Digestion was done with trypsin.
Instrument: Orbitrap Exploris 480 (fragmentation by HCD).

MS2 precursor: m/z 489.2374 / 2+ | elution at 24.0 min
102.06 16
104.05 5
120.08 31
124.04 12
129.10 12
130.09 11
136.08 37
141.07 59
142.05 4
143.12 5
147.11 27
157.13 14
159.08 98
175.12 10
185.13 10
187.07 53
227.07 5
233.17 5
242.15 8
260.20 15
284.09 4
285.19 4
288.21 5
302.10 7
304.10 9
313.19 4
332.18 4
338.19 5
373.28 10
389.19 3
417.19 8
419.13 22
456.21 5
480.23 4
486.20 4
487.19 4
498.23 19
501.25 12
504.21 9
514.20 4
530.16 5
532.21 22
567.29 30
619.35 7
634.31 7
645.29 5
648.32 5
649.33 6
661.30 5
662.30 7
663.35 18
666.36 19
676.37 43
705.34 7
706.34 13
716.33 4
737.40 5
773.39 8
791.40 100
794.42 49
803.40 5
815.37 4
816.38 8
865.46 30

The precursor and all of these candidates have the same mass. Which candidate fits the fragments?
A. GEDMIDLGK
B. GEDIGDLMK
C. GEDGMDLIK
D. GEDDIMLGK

C: GEDGMDLIK. Matched b and y ions stand at 5 for A, 5 for B, 8 for C and 5 for D.

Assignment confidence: 99%
Matched peaks: 102.06 -> imm(E); 104.05 -> imm(M); 129.10 -> y1-H2O; 130.09 -> y1-NH3; 147.11 -> y1; 159.08 -> a2; 187.07 -> b2; 260.20 -> y2; 284.09 -> b3-H2O; 302.10 -> b3; 304.10 -> internal-DGM; 373.28 -> y3; 417.19 -> internal-GMDL; 419.13 -> internal-DGMD; 480.23 -> precursor-H2O++; 619.35 -> y5; 676.37 -> y6; 773.39 -> y7-H2O; 791.40 -> y7
Another precursor seems to contribute: IAGAVGFSTR, charge 2, m/z 489.77; its peaks: 175.12 -> y1; 185.13 -> b2; 242.15 -> b3; 313.19 -> b4; 567.29 -> y5; 666.36 -> y6; 737.40 -> y7; 794.42 -> y8; 865.46 -> y9